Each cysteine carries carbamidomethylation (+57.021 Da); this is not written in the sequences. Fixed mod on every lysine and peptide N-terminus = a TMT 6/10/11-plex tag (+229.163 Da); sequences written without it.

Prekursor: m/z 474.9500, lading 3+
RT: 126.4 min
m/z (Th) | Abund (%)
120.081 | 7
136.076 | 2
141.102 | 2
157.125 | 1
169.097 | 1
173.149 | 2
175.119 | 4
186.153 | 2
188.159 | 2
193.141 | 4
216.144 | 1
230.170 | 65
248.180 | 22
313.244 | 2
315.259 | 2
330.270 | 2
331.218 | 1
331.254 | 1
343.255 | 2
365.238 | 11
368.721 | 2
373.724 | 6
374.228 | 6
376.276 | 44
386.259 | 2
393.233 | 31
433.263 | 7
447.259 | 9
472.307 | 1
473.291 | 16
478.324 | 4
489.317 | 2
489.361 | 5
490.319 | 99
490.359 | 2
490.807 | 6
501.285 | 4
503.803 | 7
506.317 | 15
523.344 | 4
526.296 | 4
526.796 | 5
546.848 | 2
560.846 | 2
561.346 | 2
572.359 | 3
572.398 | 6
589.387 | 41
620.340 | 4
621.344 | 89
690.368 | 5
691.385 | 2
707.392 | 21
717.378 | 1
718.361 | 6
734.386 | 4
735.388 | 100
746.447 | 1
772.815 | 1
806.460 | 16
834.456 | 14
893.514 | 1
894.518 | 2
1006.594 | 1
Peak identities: 376.28 = y1, 490.32 = y2, 589.39 = y3, 393.23 = b1, 506.32 = b2, 621.34 = b3, 735.39 = b4, 834.46 = b5, 472.31 = y2-H2O, 473.29 = y2-NH3, 572.36 = y3-NH3, 717.38 = b4-H2O, 718.36 = b4-NH3, 365.24 = a1, 478.32 = a2, 707.39 = a4, 806.46 = a5, 136.08 = imm Y, 230.17 = whole tag
Ranking:
* YLDNVVNK (0.99)
Mods: only the fixed ones; Chemical formula: C59[13C]8H109N13[15N]2O18; Precursor mass error: -0.2 ppm; Share of listed intensity explained: 78%; Protein match: TBC1 domain family member 9B (TBC1D9B, Q66K14); Residues: 730-737; Protein's organism: Homo sapiens

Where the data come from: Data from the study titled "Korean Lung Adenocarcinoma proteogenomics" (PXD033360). The sample analysed here came from Homo sapiens. Enzymatic digestion was performed using trypsin. Mass spectrometer Q Exactive, fragmentation HCD.